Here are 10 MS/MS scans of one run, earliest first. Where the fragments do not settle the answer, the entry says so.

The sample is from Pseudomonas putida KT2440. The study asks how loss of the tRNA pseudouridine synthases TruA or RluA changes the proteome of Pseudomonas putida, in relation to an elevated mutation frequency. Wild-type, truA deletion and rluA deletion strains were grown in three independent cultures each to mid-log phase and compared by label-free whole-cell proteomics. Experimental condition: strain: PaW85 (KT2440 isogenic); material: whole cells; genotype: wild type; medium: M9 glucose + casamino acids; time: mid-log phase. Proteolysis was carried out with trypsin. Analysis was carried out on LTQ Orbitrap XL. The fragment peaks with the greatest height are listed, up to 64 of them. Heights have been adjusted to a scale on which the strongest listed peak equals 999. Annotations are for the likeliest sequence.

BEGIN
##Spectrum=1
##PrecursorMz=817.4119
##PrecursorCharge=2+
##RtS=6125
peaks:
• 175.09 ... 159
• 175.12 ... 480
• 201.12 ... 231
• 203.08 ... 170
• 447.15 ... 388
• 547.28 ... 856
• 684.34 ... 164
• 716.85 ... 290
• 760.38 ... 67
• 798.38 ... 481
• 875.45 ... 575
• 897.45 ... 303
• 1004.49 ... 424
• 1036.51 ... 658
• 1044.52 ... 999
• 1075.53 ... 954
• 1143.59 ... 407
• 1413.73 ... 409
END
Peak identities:
mz,ion
1044.52,y9
547.28,y5
798.38,y7
175.12,y1
1143.59,y10
897.45,y8
716.85,y13²⁺
201.12,b2
684.34,y6
760.38,y14²⁺
Assignment: ISTGMVFVNHPSTSR as its M+1 isotope
Confidence: very strong, 99%
Mods: none; Backbone bonds with an ion: 9 of 14; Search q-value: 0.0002; Protein's organism: Pseudomonas putida

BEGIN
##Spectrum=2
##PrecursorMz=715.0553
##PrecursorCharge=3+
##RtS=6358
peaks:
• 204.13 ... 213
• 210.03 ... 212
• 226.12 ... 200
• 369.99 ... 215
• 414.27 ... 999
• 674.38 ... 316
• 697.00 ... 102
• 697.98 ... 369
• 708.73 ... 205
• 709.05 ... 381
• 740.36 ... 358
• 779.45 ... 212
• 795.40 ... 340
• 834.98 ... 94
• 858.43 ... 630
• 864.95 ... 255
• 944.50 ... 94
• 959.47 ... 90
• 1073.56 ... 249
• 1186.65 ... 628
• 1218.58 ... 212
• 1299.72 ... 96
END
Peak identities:
mz,ion
414.27,y4
709.05,parent-NH3³⁺
795.40,b7
674.38,y12²⁺
864.95,b15²⁺
204.13,y2
1218.58,b11-NH3
779.45,y7
708.73,parent-H2O³⁺
226.12,b2-H2O
834.98,y15²⁺
Assignment: DKETHLAPETLKDIHPLGK as its M+1 isotope
Confidence: strong, 90%
Mods: none; Backbone bonds with an ion: 5 of 18; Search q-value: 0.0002; Protein's organism: Pseudomonas putida

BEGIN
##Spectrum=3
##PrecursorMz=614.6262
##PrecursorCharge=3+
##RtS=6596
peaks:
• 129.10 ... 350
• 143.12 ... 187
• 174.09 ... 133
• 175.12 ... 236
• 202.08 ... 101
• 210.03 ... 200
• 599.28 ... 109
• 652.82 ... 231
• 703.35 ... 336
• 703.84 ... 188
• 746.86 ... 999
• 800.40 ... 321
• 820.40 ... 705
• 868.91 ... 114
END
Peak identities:
mz,ion
746.86,y13²⁺
820.40,y14²⁺
703.35,y12²⁺
175.12,y1
652.82,y11²⁺
174.09,a2
202.08,b2
Assignment: NSFSTGIELSREESER as its M+1 isotope
Confidence: strong, 90%
Mods: none; Backbone bonds with an ion: 5 of 15; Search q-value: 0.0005; Protein's organism: Pseudomonas putida

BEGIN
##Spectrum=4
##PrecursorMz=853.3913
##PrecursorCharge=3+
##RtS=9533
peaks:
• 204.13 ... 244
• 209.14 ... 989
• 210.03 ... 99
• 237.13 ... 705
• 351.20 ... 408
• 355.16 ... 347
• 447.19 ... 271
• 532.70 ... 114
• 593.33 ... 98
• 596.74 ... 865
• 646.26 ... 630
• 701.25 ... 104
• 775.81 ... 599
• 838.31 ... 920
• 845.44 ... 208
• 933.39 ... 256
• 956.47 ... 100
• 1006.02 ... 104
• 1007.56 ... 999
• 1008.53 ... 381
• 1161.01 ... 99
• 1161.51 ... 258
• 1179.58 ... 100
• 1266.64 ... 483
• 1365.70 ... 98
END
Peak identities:
mz,ion
1007.56,y9
209.14,a2
838.31,b7
596.74,b10²⁺
237.13,b2
646.26,b11²⁺
775.81,b14²⁺
1266.64,y12
351.20,y3
355.16,int PEQ
1161.51,y21²⁺+i
933.39,b17²⁺
204.13,y2
532.70,b9²⁺
701.25,b6
1179.58,y11
1161.01,y21²⁺
593.33,y5
1365.70,y13
Assignment: HVC[Carbamidomethyl]C[Carbamidomethyl]SGHPEQVSGDPAFVELFGK as its M+1 isotope
Confidence: very strong, 99%
Mods: carbamidomethylation on C3 and carbamidomethylation on C4; Backbone bonds with an ion: 12 of 22; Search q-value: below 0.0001; Protein's organism: Pseudomonas putida

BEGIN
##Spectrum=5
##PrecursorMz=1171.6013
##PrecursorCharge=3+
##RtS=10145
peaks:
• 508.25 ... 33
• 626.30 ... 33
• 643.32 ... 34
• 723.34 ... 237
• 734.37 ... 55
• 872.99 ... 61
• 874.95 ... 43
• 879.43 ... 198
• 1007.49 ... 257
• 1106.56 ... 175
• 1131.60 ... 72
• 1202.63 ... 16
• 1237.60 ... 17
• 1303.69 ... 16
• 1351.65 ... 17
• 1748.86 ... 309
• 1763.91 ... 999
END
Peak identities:
mz,ion
1202.63,y23²⁺
Assignment: M[Oxidation]SDAPSYAAPVEIGGVIVGGTVC[Carbamidomethyl]RVEASKNPAYK as its M+3 isotope
Confidence: weak, 60%

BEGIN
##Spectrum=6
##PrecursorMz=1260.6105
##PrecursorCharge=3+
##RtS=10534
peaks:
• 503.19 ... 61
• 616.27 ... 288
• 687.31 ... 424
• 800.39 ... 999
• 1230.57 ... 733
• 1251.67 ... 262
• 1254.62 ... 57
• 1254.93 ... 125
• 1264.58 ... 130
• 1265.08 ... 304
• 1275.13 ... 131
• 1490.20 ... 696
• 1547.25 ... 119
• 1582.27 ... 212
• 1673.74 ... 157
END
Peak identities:
mz,ion
800.39,b7
1230.57,y10
1490.20,y26²⁺
687.31,b6
1265.08,y22²⁺+i
616.27,b5
1251.67,b11
1582.27,y28²⁺
1673.74,y14
1275.13,b23²⁺
1264.58,y22²⁺
503.19,b4
1254.62,parent-NH3³⁺
Assignment: YSDHIALPIQLPKEQAATEGEEQPAEEWETVNR as its M+1 isotope
Confidence: weak, 60%

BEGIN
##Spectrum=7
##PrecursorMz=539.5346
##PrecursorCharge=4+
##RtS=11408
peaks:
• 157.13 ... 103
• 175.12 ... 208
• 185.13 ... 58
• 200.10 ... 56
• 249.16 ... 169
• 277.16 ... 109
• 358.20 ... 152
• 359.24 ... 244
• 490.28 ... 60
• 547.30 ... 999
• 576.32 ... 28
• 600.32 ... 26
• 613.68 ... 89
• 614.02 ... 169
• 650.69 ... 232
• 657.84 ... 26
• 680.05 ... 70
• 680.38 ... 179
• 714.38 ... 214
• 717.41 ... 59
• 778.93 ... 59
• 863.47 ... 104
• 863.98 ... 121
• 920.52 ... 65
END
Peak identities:
mz,ion
547.30,y5
359.24,y3
175.12,y1
249.16,a2
277.16,b2
157.13,int AL-CO
490.28,y4
717.41,y7
185.13,int AL
Assignment: IYASTTNALINTGDGIGMALR as its M+3 isotope
Confidence: strong, 90%
Mods: none; Backbone bonds with an ion: 6 of 20; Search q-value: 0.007; Protein's organism: Pseudomonas putida

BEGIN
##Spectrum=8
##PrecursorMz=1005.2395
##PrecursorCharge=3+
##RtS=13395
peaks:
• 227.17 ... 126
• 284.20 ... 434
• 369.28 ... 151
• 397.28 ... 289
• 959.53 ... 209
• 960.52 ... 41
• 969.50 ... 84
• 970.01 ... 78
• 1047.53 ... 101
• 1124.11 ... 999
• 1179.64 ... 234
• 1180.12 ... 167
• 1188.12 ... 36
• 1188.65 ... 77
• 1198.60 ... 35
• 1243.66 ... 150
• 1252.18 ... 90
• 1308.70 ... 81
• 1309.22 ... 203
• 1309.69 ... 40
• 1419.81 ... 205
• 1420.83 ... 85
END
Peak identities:
mz,ion
1124.11,y21²⁺
284.20,b3
397.28,b4
1179.64,y22-NH3²⁺
959.53,y10
1419.81,y14
369.28,a4
1243.66,y23-NH3²⁺
227.17,b2
1252.18,y23²⁺
969.50,y18²⁺
1308.70,y24²⁺
960.52,y18-H2O²⁺
Assignment: LIGLLQQPIVFENQPLHIGASIGVAQTR as its M+1 isotope
Confidence: strong, 90%
Mods: none; Backbone bonds with an ion: 8 of 27; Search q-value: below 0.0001; Protein's organism: Pseudomonas putida

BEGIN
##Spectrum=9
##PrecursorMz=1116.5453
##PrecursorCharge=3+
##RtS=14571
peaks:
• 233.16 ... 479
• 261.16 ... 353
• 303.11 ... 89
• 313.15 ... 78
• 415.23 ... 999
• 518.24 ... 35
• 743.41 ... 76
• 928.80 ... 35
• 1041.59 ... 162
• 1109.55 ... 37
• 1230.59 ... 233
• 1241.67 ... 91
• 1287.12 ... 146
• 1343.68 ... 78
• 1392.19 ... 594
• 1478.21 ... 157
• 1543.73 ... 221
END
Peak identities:
mz,ion
415.23,y5
1392.19,y24²⁺
233.16,a2
261.16,b2
1230.59,y21²⁺
1543.73,b26²⁺
1478.21,y26²⁺
1287.12,y22²⁺
743.41,y8
Assignment: FIMGN[Deamidated]PLIQDTFNTNRWDYLYSLQPGGGK as its M+1 isotope
Confidence: strong, 90%
Mods: deamidation on N5; Backbone bonds with an ion: 8 of 28; Protein's organism: Pseudomonas putida

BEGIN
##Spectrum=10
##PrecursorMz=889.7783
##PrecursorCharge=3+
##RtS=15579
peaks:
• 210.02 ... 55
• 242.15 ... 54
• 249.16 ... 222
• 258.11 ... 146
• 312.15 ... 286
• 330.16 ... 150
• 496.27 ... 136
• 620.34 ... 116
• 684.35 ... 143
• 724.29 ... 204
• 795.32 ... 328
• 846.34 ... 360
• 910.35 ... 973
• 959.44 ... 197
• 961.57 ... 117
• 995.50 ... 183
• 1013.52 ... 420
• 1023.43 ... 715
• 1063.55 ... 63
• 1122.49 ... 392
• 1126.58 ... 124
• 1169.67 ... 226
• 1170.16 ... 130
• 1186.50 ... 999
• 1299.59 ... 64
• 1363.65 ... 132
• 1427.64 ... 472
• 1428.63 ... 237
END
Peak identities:
mz,ion
1186.50,y10
910.35,y8
1023.43,y9
1427.64,y13
1013.52,b10
1122.49,y10-CH4SO
795.32,y7
312.15,b3-H2O
724.29,y6
959.44,y9-CH4SO
995.50,b10-H2O
330.16,b3
258.11,int ADA
496.27,b5-H2O
1126.58,b11
1299.59,y11
242.15,int IGA
Assignment: ESILADALEALIGAIYLDADM[Oxidation]DTAR as its M+1 isotope
Confidence: strong, 90%
Mods: oxidation on M21; Backbone bonds with an ion: 10 of 24; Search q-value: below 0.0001; Protein's organism: Pseudomonas putida